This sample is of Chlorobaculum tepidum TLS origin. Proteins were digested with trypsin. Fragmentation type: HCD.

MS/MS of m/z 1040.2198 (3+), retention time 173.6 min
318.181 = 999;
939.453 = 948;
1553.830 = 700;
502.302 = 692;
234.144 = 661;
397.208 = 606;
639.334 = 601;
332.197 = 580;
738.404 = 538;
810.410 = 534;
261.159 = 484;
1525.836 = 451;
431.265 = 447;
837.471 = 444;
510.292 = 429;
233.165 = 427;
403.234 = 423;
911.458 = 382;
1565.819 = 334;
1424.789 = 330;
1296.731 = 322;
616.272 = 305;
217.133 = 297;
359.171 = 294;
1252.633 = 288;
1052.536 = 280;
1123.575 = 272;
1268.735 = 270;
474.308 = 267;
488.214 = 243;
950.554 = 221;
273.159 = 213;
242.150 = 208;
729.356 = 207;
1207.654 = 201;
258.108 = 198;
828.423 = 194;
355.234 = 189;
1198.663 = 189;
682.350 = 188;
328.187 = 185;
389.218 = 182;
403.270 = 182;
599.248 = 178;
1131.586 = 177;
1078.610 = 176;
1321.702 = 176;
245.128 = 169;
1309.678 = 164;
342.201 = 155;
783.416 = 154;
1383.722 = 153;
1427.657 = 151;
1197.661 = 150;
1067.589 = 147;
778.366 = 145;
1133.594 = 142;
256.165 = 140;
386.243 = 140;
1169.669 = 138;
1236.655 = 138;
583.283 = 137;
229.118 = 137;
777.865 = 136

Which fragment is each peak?
int(PF-28)	217.133
int(VE)	229.118
int(FL-28)	233.165
y2	234.144
int(QL)	242.150
int(PF)	245.128
int(QE)	258.108
int(FL)	261.159
b3	318.181
int(VVE)	328.187
int(FLA)	332.197
int(VEL)	342.201
int(PFN)	359.171
y3	397.208
a4	403.270
b4	431.265
a5	474.308
int(EPFN)	488.214
b5	502.302
y4	510.292
int(PEREA)	583.283
int(PFNEQ)	616.272
y5	639.334
int(PEREAV)	682.350
int(PFNEQL)	729.356
y6	738.404
y13^2	783.416
y7	837.471
y8	950.554
y18-18^2	1052.536
y9	1078.610
a11	1169.669
b11	1197.661
b11+i	1198.663
y10	1207.654
y21^2	1252.633
a12	1268.735
b12	1296.731
y11	1321.702
b13	1424.789
a14	1525.836
b14	1553.830
y13	1565.819

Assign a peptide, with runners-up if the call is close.
AVFLAIPEREAVQEPFNEQLVVELYSK [secure, 99%]

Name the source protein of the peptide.
Small ribosomal subunit protein uS4 (rpsD, P59129), residues 177 to 203.

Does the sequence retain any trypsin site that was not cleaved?
The number of missed sites is 1: after R9.

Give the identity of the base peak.
The identity of the m/z 318.181 peak is b3: the first 3 residues (AVF), charge 1+.

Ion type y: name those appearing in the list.
y2, y3, y4, y5, y6, y7, y8, y9, y10, y11, y13 and y21.